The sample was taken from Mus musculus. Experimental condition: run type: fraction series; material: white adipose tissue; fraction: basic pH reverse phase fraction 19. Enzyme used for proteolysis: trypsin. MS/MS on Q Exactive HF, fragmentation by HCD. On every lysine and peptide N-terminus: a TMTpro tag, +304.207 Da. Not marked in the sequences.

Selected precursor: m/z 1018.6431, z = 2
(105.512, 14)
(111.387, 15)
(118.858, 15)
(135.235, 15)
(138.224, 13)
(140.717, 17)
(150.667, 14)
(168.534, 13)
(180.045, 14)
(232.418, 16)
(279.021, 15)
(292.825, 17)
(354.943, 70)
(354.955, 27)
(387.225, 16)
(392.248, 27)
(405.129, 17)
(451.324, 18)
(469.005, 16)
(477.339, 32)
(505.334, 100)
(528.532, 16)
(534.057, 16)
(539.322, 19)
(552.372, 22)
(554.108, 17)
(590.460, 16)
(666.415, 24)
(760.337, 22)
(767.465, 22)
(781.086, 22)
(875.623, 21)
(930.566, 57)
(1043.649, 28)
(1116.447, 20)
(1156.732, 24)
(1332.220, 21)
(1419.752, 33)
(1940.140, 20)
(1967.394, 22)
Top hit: SLPSLQILLTNTK (prob. 99%)
Cleavages seen: 9 of 12 | Species: Mus musculus
Annotated peaks: 505.334 b2, 930.566 b6, 477.339 a2, 1043.649 b7, 392.248 b1, 666.415 y3, 1156.732 b8, 767.465 y4, 552.372 y2, 539.322 int(PSLQI), 451.324 y1